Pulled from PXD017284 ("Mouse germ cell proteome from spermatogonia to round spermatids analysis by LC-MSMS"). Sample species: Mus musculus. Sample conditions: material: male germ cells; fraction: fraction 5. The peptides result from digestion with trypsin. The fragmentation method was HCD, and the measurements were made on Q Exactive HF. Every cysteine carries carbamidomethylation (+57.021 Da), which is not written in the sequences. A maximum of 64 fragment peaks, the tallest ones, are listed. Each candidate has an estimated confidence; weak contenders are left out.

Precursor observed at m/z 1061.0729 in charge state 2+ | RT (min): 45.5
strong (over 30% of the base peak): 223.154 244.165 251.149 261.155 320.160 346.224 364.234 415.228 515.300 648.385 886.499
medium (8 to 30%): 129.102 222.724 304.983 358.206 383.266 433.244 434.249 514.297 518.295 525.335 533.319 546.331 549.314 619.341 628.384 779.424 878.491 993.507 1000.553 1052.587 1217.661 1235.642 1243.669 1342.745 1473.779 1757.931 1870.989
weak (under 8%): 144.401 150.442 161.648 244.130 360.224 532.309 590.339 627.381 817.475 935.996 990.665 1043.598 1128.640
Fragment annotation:
261.155 y2
360.224 y3
518.295 y5
619.341 y6
886.499 y9
1000.553 y10
1128.640 y11
1243.669 y12
1342.745 y13
1473.779 y14
1757.931 y17
1870.989 y18
935.996 y18++
251.149 b2
364.234 b3
549.314 b5
648.385 b6
779.424 b7
878.491 b8
993.507 b9
1235.642 b11
129.102 y1-H2O
244.130 y2-NH3
346.224 b3-H2O
1217.661 b11-H2O
223.154 a2
Candidate: HLIGQVMVDKNPGITSAVNK
P(correct): 0.99
Modifications: none
Formula: C92H157N27O28S
Calculated monoisotopic mass: 2120.1412 Da
Matched intensity: 59%
Bonds covered: 13 of 19
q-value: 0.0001
Precursor neutral mass: 2120.131 Da
Order not fixed by the main ion series: H1-L2, G4-Q5, P12-I14, S16-A17, N19-K20